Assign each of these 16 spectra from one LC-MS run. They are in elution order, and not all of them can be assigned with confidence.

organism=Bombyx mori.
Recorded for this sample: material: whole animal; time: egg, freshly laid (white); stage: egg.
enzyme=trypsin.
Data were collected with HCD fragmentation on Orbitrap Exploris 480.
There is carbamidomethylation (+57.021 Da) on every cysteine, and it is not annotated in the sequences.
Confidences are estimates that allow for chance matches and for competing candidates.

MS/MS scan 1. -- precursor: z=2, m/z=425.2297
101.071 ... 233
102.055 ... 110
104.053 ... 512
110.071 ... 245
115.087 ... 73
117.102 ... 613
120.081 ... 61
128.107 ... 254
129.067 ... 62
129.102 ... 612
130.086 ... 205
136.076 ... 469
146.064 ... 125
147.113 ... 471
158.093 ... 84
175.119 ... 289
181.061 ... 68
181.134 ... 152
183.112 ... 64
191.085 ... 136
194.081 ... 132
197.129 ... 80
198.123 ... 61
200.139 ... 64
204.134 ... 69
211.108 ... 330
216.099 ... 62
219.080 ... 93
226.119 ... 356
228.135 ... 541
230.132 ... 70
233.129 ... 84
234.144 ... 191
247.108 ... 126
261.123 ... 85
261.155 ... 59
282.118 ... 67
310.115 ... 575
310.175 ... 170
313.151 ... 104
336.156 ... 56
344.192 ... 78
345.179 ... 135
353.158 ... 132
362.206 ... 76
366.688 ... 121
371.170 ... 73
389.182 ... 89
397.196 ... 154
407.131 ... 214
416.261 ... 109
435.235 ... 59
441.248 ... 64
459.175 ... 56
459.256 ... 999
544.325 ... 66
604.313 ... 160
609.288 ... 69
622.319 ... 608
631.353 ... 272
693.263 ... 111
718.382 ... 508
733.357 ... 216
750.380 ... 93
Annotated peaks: y1 +K (147.113), y2 +S (234.144), y3 +Q (362.206), y4 +P (459.256), y4^2 (230.132), y5 +Y (622.319), y6 +Q (750.380), b2 +VQ (228.135), y1-18 (129.102), y1-17 (130.086), y3-18 (344.192), y3-17 (345.179), y4-18 (441.248), y5-18 (604.313), y6-17 (733.357), y6-18^2 (366.688), b2-17 (211.108), a2 (200.139), PQS internal (313.151), QYP internal (389.182), immonium Q (101.071), immonium Y (136.076)
Sequences that fit:
1. VQYPQSK	high, 90%
Cleavages seen: 6 of 6

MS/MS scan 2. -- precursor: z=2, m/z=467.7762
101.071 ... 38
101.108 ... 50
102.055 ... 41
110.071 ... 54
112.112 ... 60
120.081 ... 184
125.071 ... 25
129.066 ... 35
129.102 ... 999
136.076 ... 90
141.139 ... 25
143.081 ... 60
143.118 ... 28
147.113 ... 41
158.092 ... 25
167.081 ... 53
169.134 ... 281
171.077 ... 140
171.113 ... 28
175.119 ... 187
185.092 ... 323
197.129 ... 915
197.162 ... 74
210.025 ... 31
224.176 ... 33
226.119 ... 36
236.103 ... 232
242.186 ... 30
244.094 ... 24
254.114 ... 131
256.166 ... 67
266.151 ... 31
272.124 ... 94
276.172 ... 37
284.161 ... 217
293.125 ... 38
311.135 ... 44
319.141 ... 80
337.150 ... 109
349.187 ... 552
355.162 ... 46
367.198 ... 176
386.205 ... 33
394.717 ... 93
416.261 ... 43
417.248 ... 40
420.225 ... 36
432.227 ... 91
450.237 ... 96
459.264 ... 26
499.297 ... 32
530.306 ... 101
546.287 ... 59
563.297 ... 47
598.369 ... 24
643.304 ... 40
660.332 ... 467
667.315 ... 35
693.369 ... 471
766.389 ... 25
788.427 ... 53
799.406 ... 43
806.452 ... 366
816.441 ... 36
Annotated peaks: y1 +R (175.119), y3 +QI (416.261), y4 +N (530.306), y5 +Y (693.369), y6 +L (806.452), b2 +KL (242.186), y1-17 (158.092), b2-18 (224.176), a1 (101.108), precursor-17^2 (459.264), immonium Q (101.071), immonium Y (136.076)
Sequences that fit:
1. KLYNQIR	high, 90%
Cleavages seen: 5 of 6
Another precursor seems to contribute: FKNELER (2+, m/z 468.25): b2 (276.172), y3 (417.248), y4 (546.287), y5 (660.332), y6 (788.427)

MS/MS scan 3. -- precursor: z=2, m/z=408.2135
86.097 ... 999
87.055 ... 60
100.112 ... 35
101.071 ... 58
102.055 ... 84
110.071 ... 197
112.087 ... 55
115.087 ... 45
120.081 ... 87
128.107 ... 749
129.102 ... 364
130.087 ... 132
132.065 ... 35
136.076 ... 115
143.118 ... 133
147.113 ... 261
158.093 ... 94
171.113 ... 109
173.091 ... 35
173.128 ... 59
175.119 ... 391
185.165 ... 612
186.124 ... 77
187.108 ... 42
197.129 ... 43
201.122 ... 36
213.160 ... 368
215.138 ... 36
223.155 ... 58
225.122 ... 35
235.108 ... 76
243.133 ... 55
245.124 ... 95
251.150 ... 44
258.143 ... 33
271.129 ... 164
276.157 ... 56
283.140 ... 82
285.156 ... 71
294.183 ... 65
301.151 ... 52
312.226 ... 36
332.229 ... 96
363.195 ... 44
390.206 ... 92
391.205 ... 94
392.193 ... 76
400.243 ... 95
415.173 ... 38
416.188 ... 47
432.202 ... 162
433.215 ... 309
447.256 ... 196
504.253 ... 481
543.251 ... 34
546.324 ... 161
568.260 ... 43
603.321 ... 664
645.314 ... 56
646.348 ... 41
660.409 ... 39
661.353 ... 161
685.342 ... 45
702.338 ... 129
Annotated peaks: y1 +R (175.119), y3 +PC (432.202), y5 +NV (645.314), y6 +G (702.338), b2 +LG (171.113), b3 +N (285.156), y1-17 (158.093), y3-17 (415.173), a2 (143.118), immonium L/I (86.097), immonium N (87.055), immonium R-17 (112.087)
Sequences that fit:
1. LGNVPCR	low, 45%

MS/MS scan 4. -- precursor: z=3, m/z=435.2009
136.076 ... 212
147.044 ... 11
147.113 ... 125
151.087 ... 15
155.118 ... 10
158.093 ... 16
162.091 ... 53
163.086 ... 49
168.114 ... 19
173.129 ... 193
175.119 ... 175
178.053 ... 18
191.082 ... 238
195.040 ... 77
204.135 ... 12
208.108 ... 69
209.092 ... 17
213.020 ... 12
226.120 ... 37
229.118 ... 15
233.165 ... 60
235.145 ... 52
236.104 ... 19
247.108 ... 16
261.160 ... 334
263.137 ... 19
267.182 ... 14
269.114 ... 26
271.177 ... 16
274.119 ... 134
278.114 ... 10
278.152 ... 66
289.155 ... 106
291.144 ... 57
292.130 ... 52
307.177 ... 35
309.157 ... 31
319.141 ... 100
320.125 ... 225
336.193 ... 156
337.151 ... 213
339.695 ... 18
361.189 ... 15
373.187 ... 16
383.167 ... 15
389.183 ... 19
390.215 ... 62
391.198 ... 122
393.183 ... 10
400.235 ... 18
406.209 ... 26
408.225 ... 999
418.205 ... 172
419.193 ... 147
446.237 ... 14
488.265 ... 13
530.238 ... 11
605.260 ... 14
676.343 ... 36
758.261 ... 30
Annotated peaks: -
Sequences that fit: not identified

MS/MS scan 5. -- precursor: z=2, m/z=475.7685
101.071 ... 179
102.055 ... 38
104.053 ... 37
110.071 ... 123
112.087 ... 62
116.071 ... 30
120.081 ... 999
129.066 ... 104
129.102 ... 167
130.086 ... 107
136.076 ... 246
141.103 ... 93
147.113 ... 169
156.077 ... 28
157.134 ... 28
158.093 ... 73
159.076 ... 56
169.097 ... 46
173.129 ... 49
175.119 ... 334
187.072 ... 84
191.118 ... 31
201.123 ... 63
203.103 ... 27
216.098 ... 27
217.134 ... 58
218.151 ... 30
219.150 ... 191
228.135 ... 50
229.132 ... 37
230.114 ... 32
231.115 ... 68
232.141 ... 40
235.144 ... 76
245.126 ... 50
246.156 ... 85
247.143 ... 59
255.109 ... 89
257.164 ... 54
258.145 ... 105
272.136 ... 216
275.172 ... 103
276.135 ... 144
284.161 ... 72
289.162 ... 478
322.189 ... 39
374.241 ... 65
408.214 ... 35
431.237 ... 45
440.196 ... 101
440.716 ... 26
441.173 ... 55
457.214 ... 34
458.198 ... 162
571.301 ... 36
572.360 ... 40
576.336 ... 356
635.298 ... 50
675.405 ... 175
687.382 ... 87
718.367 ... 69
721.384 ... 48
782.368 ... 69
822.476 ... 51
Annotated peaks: y1 +K (147.113), y2 +Q (275.172), y3 +V (374.241), y5 +TT (576.336), y6 +V (675.405), y7 +F (822.476), b2 +GA (129.066), b3 +F (276.135), y1-18 (129.102), y1-17 (130.086), y2-17 (258.145), a2 (101.071), immonium F (120.081)
Sequences that fit:
1. GAFVTTVQK	high, 90%
Cleavages seen: 6 of 8

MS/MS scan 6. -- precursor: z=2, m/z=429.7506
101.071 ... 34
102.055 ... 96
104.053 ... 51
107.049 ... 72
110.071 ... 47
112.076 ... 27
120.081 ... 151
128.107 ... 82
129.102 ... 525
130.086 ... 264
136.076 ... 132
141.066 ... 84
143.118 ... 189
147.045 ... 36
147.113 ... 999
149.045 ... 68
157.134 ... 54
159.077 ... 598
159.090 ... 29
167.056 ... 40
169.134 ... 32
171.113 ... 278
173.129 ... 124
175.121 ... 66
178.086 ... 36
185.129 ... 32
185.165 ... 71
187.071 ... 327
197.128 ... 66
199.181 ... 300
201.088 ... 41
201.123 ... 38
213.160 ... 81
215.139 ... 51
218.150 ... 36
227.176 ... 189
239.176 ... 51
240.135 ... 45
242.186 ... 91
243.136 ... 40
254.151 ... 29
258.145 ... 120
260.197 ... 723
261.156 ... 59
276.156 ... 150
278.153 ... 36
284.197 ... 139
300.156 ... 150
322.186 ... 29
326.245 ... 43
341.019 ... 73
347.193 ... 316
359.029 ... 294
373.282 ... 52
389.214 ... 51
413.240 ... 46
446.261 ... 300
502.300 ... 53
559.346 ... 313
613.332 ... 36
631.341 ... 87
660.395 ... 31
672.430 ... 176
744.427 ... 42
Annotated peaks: y1 +K (147.113), y2 +E (276.156), y3 +A (347.193), y4 +V (446.261), y5 +L (559.346), y6 +L (672.430), b2 +DA (187.071), b3 +L (300.156), b4 +L (413.240), y1-18 (129.102), y1-17 (130.086), y2-18 (258.145), a2 (159.077), VA-28 internal (143.118), AL-28 internal (157.134), VA internal (171.113), AL internal (185.129), LV-28 internal (185.165), LL-28 internal (199.181), AE internal (201.088), LV internal (213.160), LL internal (227.176), LVA internal (284.197), LLV internal (326.245), immonium E (102.055)
Sequences that fit:
1. DALLVAEK	high, 95%
Cleavages seen: 6 of 7

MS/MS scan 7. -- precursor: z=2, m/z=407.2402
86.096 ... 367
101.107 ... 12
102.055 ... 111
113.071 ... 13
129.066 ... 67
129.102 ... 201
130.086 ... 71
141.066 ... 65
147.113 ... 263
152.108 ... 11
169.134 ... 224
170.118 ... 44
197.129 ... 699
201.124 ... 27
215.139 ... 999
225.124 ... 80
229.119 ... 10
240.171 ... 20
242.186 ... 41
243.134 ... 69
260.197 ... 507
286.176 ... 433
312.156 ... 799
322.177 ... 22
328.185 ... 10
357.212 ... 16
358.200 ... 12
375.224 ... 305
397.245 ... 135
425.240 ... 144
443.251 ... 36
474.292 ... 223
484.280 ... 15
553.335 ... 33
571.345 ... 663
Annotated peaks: y1 +K (147.113), y2 +L (260.197), y3 +D (375.224), y4 +V (474.292), y5 +P (571.345), y5^2 (286.176), b2 +EL (243.134), y1-18 (129.102), y1-17 (130.086), y2-18 (242.186), y3-18 (357.212), y3-17 (358.200), y5-18 (553.335), b2-18 (225.124), b3-18 (322.177), a1 (102.055), a2 (215.139), PV-28 internal (169.134), PV internal (197.129), DL-28 internal (201.124), DL internal (229.119), PVD internal (312.156), VDL internal (328.185), LPVD internal (425.240), immonium L/I (86.096), immonium K (101.107)
Sequences that fit:
1. ELPVDLK	high, 90%
Cleavages seen: 5 of 6

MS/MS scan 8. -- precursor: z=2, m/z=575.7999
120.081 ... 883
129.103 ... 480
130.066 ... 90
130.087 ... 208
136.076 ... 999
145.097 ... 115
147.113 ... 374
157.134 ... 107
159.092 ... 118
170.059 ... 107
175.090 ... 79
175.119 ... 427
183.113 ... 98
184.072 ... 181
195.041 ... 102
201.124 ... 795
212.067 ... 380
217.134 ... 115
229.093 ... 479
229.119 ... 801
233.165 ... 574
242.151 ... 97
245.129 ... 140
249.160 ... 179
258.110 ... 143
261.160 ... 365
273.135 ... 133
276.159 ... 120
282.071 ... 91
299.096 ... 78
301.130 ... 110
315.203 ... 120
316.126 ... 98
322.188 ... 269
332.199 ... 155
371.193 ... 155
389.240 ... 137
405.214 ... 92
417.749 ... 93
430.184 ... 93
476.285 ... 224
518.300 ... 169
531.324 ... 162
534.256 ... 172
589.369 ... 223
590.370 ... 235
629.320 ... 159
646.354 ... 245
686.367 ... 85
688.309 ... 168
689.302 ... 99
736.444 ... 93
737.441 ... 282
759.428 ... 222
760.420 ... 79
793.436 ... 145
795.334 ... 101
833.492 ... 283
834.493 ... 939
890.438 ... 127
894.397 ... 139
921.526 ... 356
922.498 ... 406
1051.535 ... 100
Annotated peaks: y1 +K (147.113), y2 +E (276.159), y3 +I (389.240), y6 +LQE (759.428), y7 +Y (922.498), y8 +E (1051.535), b2 +VE (229.119), y1-18 (129.103), y1-17 (130.087), y5-17 (629.320), a2 (201.124), LQE internal (371.193), YLQ internal (405.214), EYLQ internal (534.256), immonium Y (136.076)
Sequences that fit:
1. VEYLQEIEK	high, 85%
Cleavages seen: 6 of 8

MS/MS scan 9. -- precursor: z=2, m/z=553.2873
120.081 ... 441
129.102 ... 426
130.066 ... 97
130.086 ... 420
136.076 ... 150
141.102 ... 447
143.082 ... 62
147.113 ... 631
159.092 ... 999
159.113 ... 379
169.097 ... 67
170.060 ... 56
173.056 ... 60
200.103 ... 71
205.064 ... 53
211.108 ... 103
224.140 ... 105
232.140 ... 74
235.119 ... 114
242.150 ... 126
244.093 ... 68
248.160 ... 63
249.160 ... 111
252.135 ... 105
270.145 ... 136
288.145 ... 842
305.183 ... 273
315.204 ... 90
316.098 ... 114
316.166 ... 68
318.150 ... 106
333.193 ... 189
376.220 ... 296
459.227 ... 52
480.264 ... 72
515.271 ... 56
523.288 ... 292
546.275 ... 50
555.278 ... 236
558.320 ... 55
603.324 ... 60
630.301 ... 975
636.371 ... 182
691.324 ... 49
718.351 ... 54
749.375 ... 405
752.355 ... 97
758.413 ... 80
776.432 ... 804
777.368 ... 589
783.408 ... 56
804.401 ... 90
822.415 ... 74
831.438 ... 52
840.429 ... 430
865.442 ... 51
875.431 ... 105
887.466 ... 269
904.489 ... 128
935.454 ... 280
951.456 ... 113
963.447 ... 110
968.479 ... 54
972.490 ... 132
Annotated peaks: -
Sequences that fit: unknown

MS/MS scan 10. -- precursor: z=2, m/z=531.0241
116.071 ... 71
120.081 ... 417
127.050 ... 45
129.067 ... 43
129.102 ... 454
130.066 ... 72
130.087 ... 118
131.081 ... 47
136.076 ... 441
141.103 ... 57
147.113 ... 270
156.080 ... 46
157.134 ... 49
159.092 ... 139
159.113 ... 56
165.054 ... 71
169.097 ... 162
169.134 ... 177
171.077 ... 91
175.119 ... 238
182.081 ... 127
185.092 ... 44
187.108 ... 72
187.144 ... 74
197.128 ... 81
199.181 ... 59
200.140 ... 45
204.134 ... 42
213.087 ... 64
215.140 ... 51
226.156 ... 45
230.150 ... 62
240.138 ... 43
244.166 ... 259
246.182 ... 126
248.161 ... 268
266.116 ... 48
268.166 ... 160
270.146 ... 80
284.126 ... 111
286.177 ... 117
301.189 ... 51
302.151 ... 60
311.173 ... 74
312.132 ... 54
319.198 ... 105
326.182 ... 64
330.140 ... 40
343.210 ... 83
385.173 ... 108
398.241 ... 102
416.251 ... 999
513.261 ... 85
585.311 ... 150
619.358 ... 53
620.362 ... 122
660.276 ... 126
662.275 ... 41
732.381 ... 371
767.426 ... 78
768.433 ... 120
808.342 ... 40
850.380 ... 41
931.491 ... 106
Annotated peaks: -
Sequences that fit: no reliable match

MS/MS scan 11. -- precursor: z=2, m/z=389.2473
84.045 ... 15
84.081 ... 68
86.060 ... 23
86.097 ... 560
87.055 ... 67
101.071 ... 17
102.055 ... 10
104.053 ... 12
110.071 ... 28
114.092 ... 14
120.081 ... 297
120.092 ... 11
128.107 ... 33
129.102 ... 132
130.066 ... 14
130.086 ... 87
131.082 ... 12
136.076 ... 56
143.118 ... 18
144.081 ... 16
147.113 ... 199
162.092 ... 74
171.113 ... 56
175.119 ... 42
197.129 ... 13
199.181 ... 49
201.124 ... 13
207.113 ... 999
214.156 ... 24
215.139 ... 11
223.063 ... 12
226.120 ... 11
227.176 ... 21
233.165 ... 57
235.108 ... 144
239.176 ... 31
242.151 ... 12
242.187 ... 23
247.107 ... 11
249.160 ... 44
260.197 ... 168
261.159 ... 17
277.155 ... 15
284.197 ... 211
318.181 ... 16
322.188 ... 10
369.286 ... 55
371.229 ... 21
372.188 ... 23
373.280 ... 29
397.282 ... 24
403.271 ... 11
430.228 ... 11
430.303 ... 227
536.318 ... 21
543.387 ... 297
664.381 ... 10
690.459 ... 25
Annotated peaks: y1 +K (147.113), y2 +I (260.197), y3 +L (373.280), y4 +G (430.303), y5 +I (543.387), y6 +F (690.459), b2 +SF (235.108), y1-18 (129.102), y1-17 (130.086), y2-18 (242.187), a2 (207.113), IG-28 internal (143.118), IG internal (171.113), LI-28 internal (199.181), LI internal (227.176), FI-28 internal (233.165), FI internal (261.159), IGL internal (284.197), FIG internal (318.181), IGLI internal (397.282), immonium K-17 (84.081), immonium L/I (86.097), immonium F (120.081)
Sequences that fit:
1. SFIGLIK	high, 95%
Cleavages seen: 6 of 6

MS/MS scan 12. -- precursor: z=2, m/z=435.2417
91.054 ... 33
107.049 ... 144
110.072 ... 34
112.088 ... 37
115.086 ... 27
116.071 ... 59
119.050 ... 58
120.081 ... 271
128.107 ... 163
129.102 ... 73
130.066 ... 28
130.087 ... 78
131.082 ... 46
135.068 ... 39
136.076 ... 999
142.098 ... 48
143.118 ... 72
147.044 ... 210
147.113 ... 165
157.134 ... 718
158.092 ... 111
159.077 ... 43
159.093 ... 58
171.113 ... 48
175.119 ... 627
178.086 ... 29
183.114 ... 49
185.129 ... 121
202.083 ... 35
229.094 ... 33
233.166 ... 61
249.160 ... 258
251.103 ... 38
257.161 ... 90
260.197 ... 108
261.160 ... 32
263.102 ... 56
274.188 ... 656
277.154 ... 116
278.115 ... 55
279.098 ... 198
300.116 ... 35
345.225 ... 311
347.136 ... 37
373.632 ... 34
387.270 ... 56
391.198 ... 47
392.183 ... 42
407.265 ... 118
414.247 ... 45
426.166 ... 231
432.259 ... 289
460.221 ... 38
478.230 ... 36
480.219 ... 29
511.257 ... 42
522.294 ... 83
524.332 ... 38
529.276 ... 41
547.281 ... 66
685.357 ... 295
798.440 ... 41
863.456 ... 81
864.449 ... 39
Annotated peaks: y1 +K (147.113), y2 +I (260.197), y3 +F (407.265), y4 +D (522.294), y5 +Y (685.357), y6 +L (798.440), b2 +AL (185.129), y1-18 (129.102), y1-17 (130.087), a2 (157.134), LYD internal (392.183), YDF internal (426.166), immonium F (120.081), immonium Y (136.076)
Sequences that fit:
1. ALYDFIK	high, 95%
Cleavages seen: 6 of 6

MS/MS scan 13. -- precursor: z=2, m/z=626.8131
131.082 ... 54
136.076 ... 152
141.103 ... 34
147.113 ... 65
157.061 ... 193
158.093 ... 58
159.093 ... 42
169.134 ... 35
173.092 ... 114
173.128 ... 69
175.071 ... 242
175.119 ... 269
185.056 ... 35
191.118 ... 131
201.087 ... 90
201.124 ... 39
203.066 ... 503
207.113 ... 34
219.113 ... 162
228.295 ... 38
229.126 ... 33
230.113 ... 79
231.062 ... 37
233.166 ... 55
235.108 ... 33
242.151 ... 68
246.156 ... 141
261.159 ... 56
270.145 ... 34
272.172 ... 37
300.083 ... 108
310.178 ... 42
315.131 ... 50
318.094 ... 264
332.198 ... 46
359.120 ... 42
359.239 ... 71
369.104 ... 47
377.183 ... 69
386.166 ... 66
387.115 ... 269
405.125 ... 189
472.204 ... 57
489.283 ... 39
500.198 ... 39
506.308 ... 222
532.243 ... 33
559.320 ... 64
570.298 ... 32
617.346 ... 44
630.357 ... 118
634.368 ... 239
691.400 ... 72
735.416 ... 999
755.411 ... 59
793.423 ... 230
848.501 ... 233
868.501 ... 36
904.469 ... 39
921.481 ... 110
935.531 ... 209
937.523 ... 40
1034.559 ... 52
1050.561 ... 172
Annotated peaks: y1 +K (147.113), y7 (848.501), y8 +S (935.531), y9 +D (1050.561), b2 +DS (203.066), b3 +D (318.094), b4 +S (405.125), b2-18 (185.056), b3-18 (300.083), b4-18 (387.115), a2 (175.071)
Sequences that fit:
1. DSDSFLDRGLK	very low, 30%
2. DSDSLFDRGLK	very low, 20%
The order of two neighbouring residues is in doubt.
Another precursor seems to contribute: AFLQYAALAER (2+, m/z 626.84): y1 (175.119), b2 (219.113), b3 (332.198), y5 (559.320), y6 (630.357), y7 (793.423), y8 (921.481), y9 (1034.559)

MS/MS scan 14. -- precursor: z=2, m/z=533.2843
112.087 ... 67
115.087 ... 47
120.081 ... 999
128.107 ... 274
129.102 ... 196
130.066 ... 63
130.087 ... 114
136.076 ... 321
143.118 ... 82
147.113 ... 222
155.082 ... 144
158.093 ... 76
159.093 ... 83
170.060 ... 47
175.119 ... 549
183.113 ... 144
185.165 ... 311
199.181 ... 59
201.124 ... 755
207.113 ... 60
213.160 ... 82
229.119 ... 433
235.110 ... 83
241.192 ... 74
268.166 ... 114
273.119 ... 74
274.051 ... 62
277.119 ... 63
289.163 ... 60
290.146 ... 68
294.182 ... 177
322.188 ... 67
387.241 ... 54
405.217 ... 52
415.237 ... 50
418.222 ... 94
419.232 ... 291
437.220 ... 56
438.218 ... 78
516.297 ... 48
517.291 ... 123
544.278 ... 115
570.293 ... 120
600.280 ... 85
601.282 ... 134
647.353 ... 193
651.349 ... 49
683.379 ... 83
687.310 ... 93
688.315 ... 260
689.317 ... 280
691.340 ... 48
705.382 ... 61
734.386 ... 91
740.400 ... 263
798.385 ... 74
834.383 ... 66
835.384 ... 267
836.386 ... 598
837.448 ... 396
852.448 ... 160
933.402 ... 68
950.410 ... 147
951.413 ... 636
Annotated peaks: y1 +K (147.113), y2 +F (294.182), y4 +FE (570.293), y5 +L (683.379), y6 +G (740.400), y7 +P (837.448), y7^2 (419.232), b2 +VE (229.119), y1-18 (129.102), y1-17 (130.087), y3-18 (405.217), a2 (201.124), PGL internal (268.166), PGLF internal (415.237), PGLFE internal (544.278), immonium F (120.081)
Sequences that fit:
1. VEPGLFEFK	high, 95%
Cleavages seen: 6 of 8

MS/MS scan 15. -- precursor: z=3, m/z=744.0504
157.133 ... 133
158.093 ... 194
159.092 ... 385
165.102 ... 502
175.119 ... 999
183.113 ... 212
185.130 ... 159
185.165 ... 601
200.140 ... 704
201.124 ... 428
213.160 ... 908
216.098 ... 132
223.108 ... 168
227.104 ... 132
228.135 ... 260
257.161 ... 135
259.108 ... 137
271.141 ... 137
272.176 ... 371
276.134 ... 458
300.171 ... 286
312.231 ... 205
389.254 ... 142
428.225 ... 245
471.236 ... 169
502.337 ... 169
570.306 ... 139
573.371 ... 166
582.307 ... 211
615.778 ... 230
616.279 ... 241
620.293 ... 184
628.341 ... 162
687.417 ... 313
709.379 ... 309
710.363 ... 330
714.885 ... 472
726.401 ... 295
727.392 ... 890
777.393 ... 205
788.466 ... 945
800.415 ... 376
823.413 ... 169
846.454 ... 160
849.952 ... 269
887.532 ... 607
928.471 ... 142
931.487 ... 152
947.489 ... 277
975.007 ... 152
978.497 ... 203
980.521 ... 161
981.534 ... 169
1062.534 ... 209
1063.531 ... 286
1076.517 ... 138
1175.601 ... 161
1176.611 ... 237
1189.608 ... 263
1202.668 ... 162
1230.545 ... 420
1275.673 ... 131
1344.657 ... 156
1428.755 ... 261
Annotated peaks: y1 +R (175.119), y3 +IT (389.254), y4 +I (502.337), y5 +A (573.371), y6 +N (687.417), y7 +T (788.466), y8 +V (887.532), b5 (582.307), b8 +PSG (823.413), b11 +YED (1230.545), b11^2 (615.778), y1-17 (158.093), b11^2 isotope (616.279)
Sequences that fit:
1. YPIHAPSGYEDIVTNAIITR	high, 90%
Cleavages seen: 10 of 19

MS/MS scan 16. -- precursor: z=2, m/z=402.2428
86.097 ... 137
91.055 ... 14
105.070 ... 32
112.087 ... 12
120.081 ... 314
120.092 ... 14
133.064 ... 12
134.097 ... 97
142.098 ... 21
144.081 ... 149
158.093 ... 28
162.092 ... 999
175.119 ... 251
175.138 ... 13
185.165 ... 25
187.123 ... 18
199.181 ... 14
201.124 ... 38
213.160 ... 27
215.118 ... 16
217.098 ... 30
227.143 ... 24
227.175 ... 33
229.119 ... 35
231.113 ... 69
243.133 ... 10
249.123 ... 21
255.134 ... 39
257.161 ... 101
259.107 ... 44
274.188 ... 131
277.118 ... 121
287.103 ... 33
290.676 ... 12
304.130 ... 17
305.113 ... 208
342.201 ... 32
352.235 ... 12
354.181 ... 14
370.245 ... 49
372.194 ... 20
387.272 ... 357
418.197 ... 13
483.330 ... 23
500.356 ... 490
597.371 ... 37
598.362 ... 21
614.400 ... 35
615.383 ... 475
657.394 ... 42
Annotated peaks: -
Sequences that fit: unassigned